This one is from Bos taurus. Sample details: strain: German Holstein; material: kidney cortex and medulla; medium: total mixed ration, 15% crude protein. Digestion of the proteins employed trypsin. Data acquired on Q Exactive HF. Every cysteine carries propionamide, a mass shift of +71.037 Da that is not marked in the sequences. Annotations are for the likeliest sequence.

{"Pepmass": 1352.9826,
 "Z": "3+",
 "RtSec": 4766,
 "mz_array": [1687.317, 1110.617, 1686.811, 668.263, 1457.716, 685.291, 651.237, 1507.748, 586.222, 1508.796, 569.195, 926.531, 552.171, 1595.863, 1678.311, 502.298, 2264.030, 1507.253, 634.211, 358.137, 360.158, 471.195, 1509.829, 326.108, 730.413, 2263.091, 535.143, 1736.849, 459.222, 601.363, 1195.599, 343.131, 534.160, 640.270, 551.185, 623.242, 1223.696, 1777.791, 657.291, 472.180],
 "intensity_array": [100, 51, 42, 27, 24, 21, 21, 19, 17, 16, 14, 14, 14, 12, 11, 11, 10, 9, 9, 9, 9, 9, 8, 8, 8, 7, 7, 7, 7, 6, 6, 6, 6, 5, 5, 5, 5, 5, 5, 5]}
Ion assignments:
y4: 502.298
y5 +V: 601.363
y6 +E: 730.413
y8 +PV: 926.531
y10 +PS: 1110.617
y11 +L: 1223.696
y15: 1595.863
y25^2: 1457.716
y26^2 +V: 1507.253
y29^2 +PFD: 1686.811
b3 +NNN: 343.131
b4 +Q: 471.195
b5 +D: 586.222
b6 +V: 685.291
y29-17^2: 1678.311
b3-17: 326.108
b5-17: 569.195
b6-17: 668.263
a6: 657.291
internal NQD: 358.137
internal PFD: 360.158
internal DVPF: 459.222
internal NNQD: 472.180
y26^2 isotope: 1507.748
y29^2 isotope: 1687.317
Proposed peptide: NNNQDVPFDVPELWYEEEKDSPTSLPSPVEVNLQK
Confidence in the match: fairly high, 90%
Mass error: -0.4 ppm
Share of listed intensity explained: 77%
From protein: Leucine-rich PPR motif-containing protein, mitochondrial (LRPPRC, A0AAA9SR44)
Protein positions: 1013-1047
Observed mass: 4055.926 Da